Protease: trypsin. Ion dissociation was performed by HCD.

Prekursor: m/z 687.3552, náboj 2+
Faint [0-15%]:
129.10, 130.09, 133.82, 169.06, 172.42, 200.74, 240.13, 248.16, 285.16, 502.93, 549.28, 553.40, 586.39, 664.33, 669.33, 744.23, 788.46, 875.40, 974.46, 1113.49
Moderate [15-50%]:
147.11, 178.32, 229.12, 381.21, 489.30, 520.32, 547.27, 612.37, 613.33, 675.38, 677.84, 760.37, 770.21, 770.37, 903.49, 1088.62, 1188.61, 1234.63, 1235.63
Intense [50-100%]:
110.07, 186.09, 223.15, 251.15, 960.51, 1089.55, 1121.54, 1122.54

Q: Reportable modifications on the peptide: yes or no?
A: Nope.

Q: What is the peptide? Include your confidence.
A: ANVEGDLWLQTK
Conf.: 99%
Other contenders: none in contention

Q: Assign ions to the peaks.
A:
| m/z | ion |
|---|---|
| 129.10 | y(1)-H2O |
| 130.09 | y(1)-NH3 |
| 147.11 | y(1) |
| 169.06 | b(2)-NH3 |
| 186.09 | b(2) |
| 248.16 | y(2) |
| 285.16 | b(3) |
| 489.30 | y(4) |
| 675.38 | y(5) |
| 788.46 | y(6) |
| 903.49 | y(7) |
| 960.51 | y(8) |
| 1089.55 | y(9) |
| 1188.61 | y(10) |

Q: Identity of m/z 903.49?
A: The peak at m/z 903.49 is y(7): the last 7 residues (DLWLQTK), charge 1+.